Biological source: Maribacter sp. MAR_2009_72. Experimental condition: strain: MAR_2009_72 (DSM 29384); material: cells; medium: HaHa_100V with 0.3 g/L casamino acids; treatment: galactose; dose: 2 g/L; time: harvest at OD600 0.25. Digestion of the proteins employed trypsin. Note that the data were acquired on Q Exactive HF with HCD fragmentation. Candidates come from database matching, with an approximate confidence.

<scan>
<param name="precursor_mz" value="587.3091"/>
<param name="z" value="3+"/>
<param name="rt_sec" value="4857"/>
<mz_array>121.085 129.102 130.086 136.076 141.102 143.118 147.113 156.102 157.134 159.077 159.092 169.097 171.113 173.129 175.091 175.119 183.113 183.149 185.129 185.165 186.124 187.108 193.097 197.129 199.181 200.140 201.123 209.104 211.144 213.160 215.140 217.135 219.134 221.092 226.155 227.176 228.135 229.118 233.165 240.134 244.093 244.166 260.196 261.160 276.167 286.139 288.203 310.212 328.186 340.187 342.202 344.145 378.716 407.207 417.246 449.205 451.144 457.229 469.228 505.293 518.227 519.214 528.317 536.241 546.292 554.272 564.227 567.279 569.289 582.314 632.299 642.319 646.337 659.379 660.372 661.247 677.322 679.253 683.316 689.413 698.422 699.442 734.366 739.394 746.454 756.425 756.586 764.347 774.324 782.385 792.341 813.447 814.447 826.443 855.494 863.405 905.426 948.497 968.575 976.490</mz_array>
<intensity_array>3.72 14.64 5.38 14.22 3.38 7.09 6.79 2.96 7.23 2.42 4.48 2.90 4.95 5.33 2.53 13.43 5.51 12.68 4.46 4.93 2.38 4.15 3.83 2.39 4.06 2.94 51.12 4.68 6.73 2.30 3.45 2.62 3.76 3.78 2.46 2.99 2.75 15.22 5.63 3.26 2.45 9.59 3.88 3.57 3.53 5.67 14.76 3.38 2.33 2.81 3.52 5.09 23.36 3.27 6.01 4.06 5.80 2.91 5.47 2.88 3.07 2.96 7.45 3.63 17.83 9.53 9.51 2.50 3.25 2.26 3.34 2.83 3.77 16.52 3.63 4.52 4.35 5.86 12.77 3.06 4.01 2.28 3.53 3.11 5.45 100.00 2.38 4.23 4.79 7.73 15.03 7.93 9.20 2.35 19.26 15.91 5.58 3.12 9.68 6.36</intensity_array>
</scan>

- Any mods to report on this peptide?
  No reportable modification.

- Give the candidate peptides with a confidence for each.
  DIGYDDLIVPLEEIR - 99%

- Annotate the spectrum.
  imm Y (136.08), int. IG-CO (143.12), int. IG (171.11), y1 (175.12), int. PL-CO (183.15), int. IV-CO (185.17), int. GY-CO (193.10), int. VP (197.13), int. LI-CO (199.18), a2 (201.12), int. PL (211.14), int. IV (213.16), int. GY (221.09), int. LI (227.18), b2 (229.12), b3 (286.14), y2 (288.20), int. IVP (310.21), int. PLE (340.19), int. DLI (342.20), int. DDL (344.15), y6 2+ (378.72), y3 (417.25), b4 (449.21), int. GYDD (451.14), int. DDLI (457.23), int. PLEE (469.23), y4 (546.29), b5 (564.23), int. PLEEI (582.31), y5 (659.38), b6-H2O (661.25), b6 (679.25), y6-NH3 (739.39), y6 (756.43), a7 (764.35), b7-H2O (774.32), b7 (792.34), y7 (855.49), b8 (905.43), y8 (968.58)